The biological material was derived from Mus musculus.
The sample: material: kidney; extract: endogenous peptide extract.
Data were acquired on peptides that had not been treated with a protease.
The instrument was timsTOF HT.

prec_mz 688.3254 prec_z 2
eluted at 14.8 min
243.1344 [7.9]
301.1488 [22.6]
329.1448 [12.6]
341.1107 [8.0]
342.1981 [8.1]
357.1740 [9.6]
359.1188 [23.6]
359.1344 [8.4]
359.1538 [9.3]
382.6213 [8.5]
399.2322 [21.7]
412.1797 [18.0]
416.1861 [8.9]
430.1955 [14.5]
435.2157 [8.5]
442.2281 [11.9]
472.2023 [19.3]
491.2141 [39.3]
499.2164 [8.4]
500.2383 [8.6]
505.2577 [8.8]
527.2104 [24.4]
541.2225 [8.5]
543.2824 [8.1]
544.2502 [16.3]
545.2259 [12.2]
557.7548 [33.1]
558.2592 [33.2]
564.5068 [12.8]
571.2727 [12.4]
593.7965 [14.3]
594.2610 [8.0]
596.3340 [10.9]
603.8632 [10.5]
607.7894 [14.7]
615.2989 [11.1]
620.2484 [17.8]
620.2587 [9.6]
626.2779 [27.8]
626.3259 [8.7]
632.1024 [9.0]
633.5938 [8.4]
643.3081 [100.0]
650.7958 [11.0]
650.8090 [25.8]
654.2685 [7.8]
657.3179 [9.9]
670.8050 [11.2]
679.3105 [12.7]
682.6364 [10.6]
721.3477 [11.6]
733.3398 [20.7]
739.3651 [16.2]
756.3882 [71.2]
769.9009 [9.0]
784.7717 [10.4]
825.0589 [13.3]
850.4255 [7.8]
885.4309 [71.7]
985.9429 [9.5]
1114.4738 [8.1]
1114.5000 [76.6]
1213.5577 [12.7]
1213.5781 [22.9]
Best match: DEKGNVLEGGDVSG
Probability correct: 99%
PTMs: none
Elemental formula: C55H90N16O25
Monoisotopic mass: 1374.6263 Da
Intensity explained: 60%
Cleavages seen: 8 of 13
Protein match: Acetyl-coenzyme A synthetase 2-like, mitochondrial (Acss1, Q99NB1)
Position in protein: 475-488
Taxon: Mus musculus
Precursor neutral mass: 1374.636 Da
Stretches of unproven order: D1-G4, N5-V6
Peak annotations: 243.1344 int LE, 329.1448 int GGDV, 359.1188 int EGGD, 359.1538 y4-18, 412.1797 b4-18, 430.1955 b4, 491.2141 y6, 500.2383 b10^2, 527.2104 b5-17, 557.7548 b11^2, 558.2592 b11^2+i, 620.2484 y7, 626.2779 b6-17, 643.3081 b6, 650.8090 b13^2, 679.3105 parent-18^2, 733.3398 y8, 739.3651 b7-17, 756.3882 b7, 885.4309 b8, 1114.5000 b11, 1213.5781 b12